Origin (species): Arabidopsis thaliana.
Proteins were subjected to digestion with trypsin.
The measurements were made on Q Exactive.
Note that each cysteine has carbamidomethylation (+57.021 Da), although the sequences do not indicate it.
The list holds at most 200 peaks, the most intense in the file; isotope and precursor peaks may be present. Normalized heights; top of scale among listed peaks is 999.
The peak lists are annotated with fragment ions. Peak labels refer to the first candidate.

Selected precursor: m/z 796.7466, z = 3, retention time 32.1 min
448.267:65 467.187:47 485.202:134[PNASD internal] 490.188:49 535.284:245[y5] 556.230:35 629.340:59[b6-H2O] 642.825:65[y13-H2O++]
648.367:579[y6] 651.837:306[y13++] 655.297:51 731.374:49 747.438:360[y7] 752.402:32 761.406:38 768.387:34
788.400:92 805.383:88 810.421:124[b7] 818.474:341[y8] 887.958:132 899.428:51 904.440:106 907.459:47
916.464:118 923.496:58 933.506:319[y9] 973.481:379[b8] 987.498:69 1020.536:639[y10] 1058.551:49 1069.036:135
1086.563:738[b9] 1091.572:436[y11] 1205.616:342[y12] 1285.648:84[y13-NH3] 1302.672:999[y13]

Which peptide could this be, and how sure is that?
VAQGKYYYLPNASDAVISATTR
Certainty: 0.99